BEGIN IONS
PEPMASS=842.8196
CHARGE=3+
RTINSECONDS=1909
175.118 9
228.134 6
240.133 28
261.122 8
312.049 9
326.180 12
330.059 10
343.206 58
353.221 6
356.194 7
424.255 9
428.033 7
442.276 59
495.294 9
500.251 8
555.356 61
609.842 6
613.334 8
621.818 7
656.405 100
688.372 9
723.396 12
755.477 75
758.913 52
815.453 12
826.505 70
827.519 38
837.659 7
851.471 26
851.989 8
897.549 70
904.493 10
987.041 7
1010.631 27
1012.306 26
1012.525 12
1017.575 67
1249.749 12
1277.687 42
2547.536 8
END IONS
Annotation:
  175.118 y(1)
  343.206 y(3)
  442.276 y(4)
  555.356 y(5)
  656.405 y(6)
  755.477 y(7)
  826.505 y(8)
  897.549 y(9)
  1010.631 y(10)
  1249.749 y(13)
  228.134 b(2)
  356.194 b(4)
  904.493 b(10)
  1017.575 b(11)
  1277.687 b(13)
  723.396 b(15)^2
  758.913 b(16)^2
  815.453 b(17)^2
  326.180 y(3)-NH3
  240.133 int. PAA
  261.122 int. PY
  424.255 int. PAALA
  500.251 int. PYPAA
  613.334 int. PYPAAL
Top hit: LNAGLAVAHGLPYPAALAAVTLVPAR, high
Modified residues: none | Calculated mass: 2525.4482 Da | Share of listed intensity explained: 81% | Bonds covered: 15 of 25 | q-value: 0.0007 | Protein's organism: Caulobacter vibrioides | Observed mass: 2525.437 Da | Residues the ladder does not order: L1-N2, A3-G4, L5-G10, P12-Y13, P14-A15, P24-A25

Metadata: The sample derives from Caulobacter vibrioides NA1000. The sample: strain: NA1000; material: cells; genotype: wild type; time: exponential phase; medium: PYE; extract: SCX fraction, IMAC phosphopeptide enrichment. The digesting enzyme was trypsin. The instrument in this experiment was Q Exactive; ions were fragmented by HCD.